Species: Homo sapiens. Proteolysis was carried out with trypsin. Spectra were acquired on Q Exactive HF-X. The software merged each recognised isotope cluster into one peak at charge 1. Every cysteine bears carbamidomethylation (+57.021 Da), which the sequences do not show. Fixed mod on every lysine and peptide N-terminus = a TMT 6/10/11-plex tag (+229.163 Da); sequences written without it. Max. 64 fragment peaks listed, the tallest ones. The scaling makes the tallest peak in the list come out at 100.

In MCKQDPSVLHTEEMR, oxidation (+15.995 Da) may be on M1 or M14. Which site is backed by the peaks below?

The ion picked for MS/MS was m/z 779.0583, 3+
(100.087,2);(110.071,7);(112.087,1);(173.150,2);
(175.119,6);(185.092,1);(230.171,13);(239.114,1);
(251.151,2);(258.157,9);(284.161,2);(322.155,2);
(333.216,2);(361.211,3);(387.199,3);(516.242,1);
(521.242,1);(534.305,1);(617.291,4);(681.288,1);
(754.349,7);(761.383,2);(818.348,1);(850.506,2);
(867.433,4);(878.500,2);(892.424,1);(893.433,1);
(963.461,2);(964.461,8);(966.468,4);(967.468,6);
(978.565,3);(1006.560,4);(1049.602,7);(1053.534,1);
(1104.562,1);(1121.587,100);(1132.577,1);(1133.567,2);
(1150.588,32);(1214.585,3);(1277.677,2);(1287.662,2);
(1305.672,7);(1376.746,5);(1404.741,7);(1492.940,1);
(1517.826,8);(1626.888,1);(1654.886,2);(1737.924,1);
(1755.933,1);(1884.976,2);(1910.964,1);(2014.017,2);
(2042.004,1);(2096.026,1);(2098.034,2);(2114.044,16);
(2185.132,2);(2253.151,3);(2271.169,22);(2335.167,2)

Site = M14; peptide = MCKQDPSVLHTEEM(+15.99)R. With the modification on M14 there is a fit to b5 at 1121.587, b7 at 1305.672 and b9 at 1517.826; with it on M1 there is not.

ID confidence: confident
What each peak is: 110.07 -> imm. H | 112.09 -> imm. R-NH3 | 175.12 -> y1 | 185.09 -> int(PS) | 230.17 -> intact tag | 239.11 -> int(HT) | 251.15 -> int(LH) | 258.16 -> y2-CH4SO | 284.16 -> int(PSV) | 322.16 -> y2 | 333.22 -> a1 | 361.21 -> b1 | 387.20 -> y3-CH4SO | 516.24 -> y4-CH4SO | 521.24 -> b2 | 534.31 -> int(PSVLH) | 617.29 -> y5-CH4SO | 681.29 -> y5 | 754.35 -> y6-CH4SO | 761.38 -> int(CKQD) | 818.35 -> y6 | 850.51 -> a3 | 867.43 -> y7-CH4SO | 878.50 -> b3 | 978.57 -> a4 | 1006.56 -> b4 | 1053.53 -> y9-CH4SO | 1104.56 -> b5-NH3 | 1121.59 -> b5 | 1150.59 -> y10-CH4SO | 1214.59 -> y10 | 1277.68 -> a7 | 1287.66 -> b7-H2O | 1305.67 -> b7 | 1376.75 -> a8 | 1404.74 -> b8 | 1517.83 -> b9 | 1626.89 -> a10 | 1654.89 -> b10 | 1737.92 -> b11-H2O | 1755.93 -> b11 | 1884.98 -> b12 | 1910.96 -> y14-CH4SO | 2014.02 -> b13 | 2335.17 -> prec